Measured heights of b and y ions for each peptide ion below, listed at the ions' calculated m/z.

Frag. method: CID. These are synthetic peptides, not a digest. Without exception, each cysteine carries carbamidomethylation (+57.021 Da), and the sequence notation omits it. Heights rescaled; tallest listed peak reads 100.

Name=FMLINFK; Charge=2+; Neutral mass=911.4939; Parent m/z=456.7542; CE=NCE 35
|Ion m/z|Int.|Annotation|
|---|---|---|
|147.113|1|y1|
|261.158|1|y4^2|
|279.116|33|b2|
|294.181|1|y2|
|317.700|1|y5^2|
|383.220|1|y6^2|
|392.200|8|b3|
|408.224|5|y3|
|505.284|2|b4|
|521.308|17|y4|
|619.327|1|b5|
|634.392|100|y5|
|765.433|5|y6|
|766.396|2|b6|
//

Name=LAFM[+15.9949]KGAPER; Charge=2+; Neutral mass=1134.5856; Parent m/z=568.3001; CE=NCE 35
|Ion m/z|Int.|Annotation|
|---|---|---|
|175.119|8|y1|
|185.128|5|b2|
|265.140|1|y5^2|
|304.162|2|y2|
|304.167|2|b5^2|
|329.188|3|y6^2|
|332.197|14|b3|
|368.197|1|b7^2|
|401.214|38|y3|
|402.705|17|y7^2|
|416.723|1|b8^2|
|472.251|17|y4|
|476.239|93|y8^2|
|479.232|23|b4|
|481.244|2|b9^2|
|511.758|36|y9^2|
|529.273|100|y5|
|607.327|11|b5|
|657.368|44|y6|
|664.349|6|b6|
|735.386|19|b7|
|804.403|15|y7|
|832.439|2|b8|
|951.472|8|y8|
|961.481|12|b9|
|1022.509|1|y9|
//

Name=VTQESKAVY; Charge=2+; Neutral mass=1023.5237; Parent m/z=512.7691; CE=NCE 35
|Ion m/z|Int.|Annotation|
|---|---|---|
|182.081|43|y1|
|201.123|10|b2|
|281.150|12|y2|
|284.160|1|y5^2|
|329.182|2|b3|
|337.179|1|b6^2|
|352.187|1|y3|
|372.698|6|b7^2|
|412.711|55|y7^2|
|422.232|26|b8^2|
|458.225|9|b4|
|463.235|17|y8^2|
|480.282|7|y4|
|545.257|4|b5|
|567.314|14|y5|
|673.352|5|b6|
|696.356|20|y6|
|744.389|36|b7|
|824.415|23|y7|
|843.457|100|b8|
|925.463|3|y8|
//

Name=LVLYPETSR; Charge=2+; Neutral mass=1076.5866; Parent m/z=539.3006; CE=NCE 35
|Ion m/z|Int.|Annotation|
|---|---|---|
|175.119|1|y1|
|213.160|31|b2|
|246.624|1|y4^2|
|262.151|1|y2|
|295.151|5|y5^2|
|326.244|21|b3|
|363.199|1|y3|
|376.682|6|y6^2|
|433.224|14|y7^2|
|482.759|3|y8^2|
|489.307|41|b4|
|492.241|2|y4|
|586.360|1|b5|
|589.294|100|y5|
|715.403|1|b6|
|752.357|49|y6|
|816.450|1|b7|
|865.441|100|y7|
|903.482|1|b8|
|964.510|1|y8|
//

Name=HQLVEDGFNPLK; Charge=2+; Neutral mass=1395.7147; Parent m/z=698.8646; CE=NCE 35
|Ion m/z|Int.|Annotation|
|---|---|---|
|260.197|2|y2|
|266.125|28|b2|
|338.195|1|y6^2|
|357.250|15|y3|
|361.677|14|b6^2|
|379.209|11|b3|
|390.188|1|b7^2|
|460.230|1|y8^2|
|463.722|1|b8^2|
|471.293|7|y4|
|478.277|17|b4|
|509.764|3|y9^2|
|520.743|3|b9^2|
|566.306|3|y10^2|
|569.270|4|b10^2|
|607.320|10|b5|
|618.361|5|y5|
|630.335|8|y11^2|
|675.382|55|y6|
|722.347|34|b6|
|779.368|6|b7|
|790.409|17|y7|
|919.452|41|y8|
|926.437|6|b8|
|1018.520|47|y9|
|1040.480|32|b9|
|1131.604|100|y10|
|1137.532|1|b10|
|1250.616|8|b11|
|1259.663|16|y11|
//

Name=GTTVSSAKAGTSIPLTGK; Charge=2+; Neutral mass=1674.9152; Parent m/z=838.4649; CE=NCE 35
|Ion m/z|Int.|Annotation|
|---|---|---|
|260.124|1|b3|
|305.182|16|y3|
|359.193|1|b4|
|402.217|1|b9^2|
|418.266|4|y4|
|437.256|2|y9^2|
|446.225|3|b5|
|481.251|2|b11^2|
|515.319|100|y5|
|533.257|5|b6|
|572.340|22|y12^2|
|581.309|2|b13^2|
|604.294|10|b7|
|615.856|5|y13^2|
|628.403|8|y6|
|659.372|12|y14^2|
|686.378|2|b15^2|
|708.906|11|y15^2|
|715.435|13|y7|
|732.389|38|b8|
|736.901|3|b16^2|
|759.430|14|y16^2|
|765.412|3|b17^2|
|803.426|36|b9|
|816.483|24|y8|
|860.447|5|b10|
|873.504|38|y9|
|944.541|62|y10|
|961.495|7|b11|
|1048.527|6|b12|
|1072.636|27|y11|
|1143.673|31|y12|
|1161.611|50|b13|
|1230.705|9|y13|
|1258.664|3|b14|
|1317.737|19|y14|
|1371.748|8|b15|
|1416.806|1|y15|
|1472.796|5|b16|
|1517.853|1|y16|
|1529.817|2|b17|
//

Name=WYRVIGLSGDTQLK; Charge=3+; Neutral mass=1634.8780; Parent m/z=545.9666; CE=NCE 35
|Ion m/z|Int.|Annotation|
|---|---|---|
|245.155|2|y4^2|
|253.629|1|b3^2|
|260.197|8|y2|
|302.669|1|y5^2|
|303.163|1|b4^2|
|331.179|2|y6^2|
|350.150|3|b2|
|359.705|14|b5^2|
|374.695|60|y7^2|
|388.216|9|b6^2|
|388.255|9|y3|
|431.237|86|y8^2|
|444.758|47|b7^2|
|459.748|8|y9^2|
|488.274|54|b8^2|
|489.303|24|y4|
|506.251|4|b3|
|516.290|13|y10^2|
|516.785|13|b9^2|
|565.824|7|y11^2|
|574.298|12|b10^2|
|604.330|31|y5|
|605.319|11|b4|
|624.822|4|b11^2|
|643.875|17|y12^2|
|661.352|100|y6|
|688.852|6|b12^2|
|718.404|35|b5|
|725.407|42|y13^2|
|745.394|13|b13^2|
|748.384|98|y7|
|775.425|29|b6|
|861.468|2|y8|
|888.509|41|b7|
|918.489|17|y9|
|975.541|1|b8|
|1130.642|1|y11|
|1147.589|1|b10|
//

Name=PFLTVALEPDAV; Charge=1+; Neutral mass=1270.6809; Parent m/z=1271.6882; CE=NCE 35
|Ion m/z|Int.|Annotation|
|---|---|---|
|358.213|1|b3|
|401.203|3|y4|
|459.260|3|b4|
|530.246|2|y5|
|558.329|6|b5|
|629.366|14|b6|
|643.330|2|y6|
|714.367|6|y7|
|742.450|14|b7|
|813.435|2|y8|
|871.492|100|b8|
|914.483|1|y9|
|968.545|3|b9|
|1027.567|1|y10|
|1083.572|6|b10|
|1154.609|28|b11|
|1174.635|1|y11|
//